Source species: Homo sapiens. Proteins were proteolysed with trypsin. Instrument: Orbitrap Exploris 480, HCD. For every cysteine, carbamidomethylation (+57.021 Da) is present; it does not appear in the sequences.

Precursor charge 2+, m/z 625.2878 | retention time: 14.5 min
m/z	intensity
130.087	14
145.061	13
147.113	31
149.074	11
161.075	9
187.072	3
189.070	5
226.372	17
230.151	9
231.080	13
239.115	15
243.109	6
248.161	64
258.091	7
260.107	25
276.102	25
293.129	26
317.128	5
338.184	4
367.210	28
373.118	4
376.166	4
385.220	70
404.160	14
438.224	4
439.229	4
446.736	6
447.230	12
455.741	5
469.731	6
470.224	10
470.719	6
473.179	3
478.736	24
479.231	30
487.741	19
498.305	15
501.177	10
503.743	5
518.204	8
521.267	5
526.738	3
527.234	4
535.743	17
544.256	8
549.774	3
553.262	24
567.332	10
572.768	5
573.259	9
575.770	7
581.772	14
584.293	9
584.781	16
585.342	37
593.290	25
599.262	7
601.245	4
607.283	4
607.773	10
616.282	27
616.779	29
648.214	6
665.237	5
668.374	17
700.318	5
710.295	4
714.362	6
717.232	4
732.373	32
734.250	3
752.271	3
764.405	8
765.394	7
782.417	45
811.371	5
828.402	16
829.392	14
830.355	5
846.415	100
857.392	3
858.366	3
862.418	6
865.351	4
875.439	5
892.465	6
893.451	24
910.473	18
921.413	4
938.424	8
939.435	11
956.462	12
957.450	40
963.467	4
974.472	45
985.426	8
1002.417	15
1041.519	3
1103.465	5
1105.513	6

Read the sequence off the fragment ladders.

The precursor has m/z 625.2878 and charge 2+, which gives a neutral mass of 1248.561 Da.

The y-ion series, read from the C-terminus, with a start of 19.018 (water plus a proton):
y1 147.113: +128.095 = K
y2 248.161: +101.048 = T
y3 385.220: +137.059 = H
y4 498.305: +113.085 = L/I
y5 585.342: +87.037 = S
y6 732.373: +147.031 = M(+15.99)
y7 846.415: +114.042 = N
y8 974.472: +128.057 = Q
y9 1105.513: +131.041 = M
Difference between MH+ and the last y ion: 144.06 = a gap consistent with G + S

We read the b series from the N-terminus, starting from a proton (1.007):
b2 145.061: +144.054 = a gap consistent with G + S
b3 276.102: +131.041 = M
b4 404.160: +128.058 = Q
b5 518.204: +114.044 = N
b6 665.237: +147.033 = M(+15.99)
b7 752.271: +87.034 = S
b8 865.351: +113.080 = L/I
b9 1002.417: +137.066 = H
b10 1103.465: +101.048 = T
Step from the final b ion to the whole peptide (MH+ - H2O): 128.09 = K

Together the steps give [gap 144.054]MQNM[Oxidation]SLHTK, with each open stretch written as its mass. Leu and Ile weigh the same, so both are written L.

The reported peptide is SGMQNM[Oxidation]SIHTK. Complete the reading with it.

144.054: SG, 144.053 by calculation
The whole peptide comes to 1248.559 Da, against 1248.561 measured.

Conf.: secure
Fragment ions:
130.087	y1-NH3
145.061	b2
147.113	y1
161.075	internal-GM-CO
189.070	internal-GM
230.151	y2-H2O
239.115	internal-HT
243.109	internal-QN
248.161	y2
258.091	b3-H2O
260.107	internal-MQ
276.102	b3
317.128	internal-GMQ
338.184	internal-SIH
367.210	y3-H2O
376.166	a4
385.220	y3
404.160	b4
439.229	internal-SIHT
455.741	y8-CH4SO(2+)
478.736	y8-H2O(2+)
479.231	y8-NH3(2+)
487.741	y8(2+)
498.305	y4
501.177	b5-NH3
518.204	b5
544.256	y9-H2O(2+)
549.774	y10-CH4SO(2+)
553.262	y9(2+)
567.332	y5-H2O
572.768	y10-H2O(2+)
573.259	y10-NH3(2+)
581.772	y10(2+)
585.342	y5
593.290	parent-CH4SO(2+)
601.245	b6-CH4SO
616.282	parent-H2O(2+)
616.779	parent-NH3(2+)
648.214	b6-NH3
665.237	b6
668.374	y6-CH4SO
714.362	y6-H2O
732.373	y6
752.271	b7
782.417	y7-CH4SO
828.402	y7-H2O
829.392	y7-NH3
846.415	y7
865.351	b8
910.473	y8-CH4SO
956.462	y8-H2O
957.450	y8-NH3
974.472	y8
1002.417	b9
1041.519	y9-CH4SO
1103.465	b10
1105.513	y9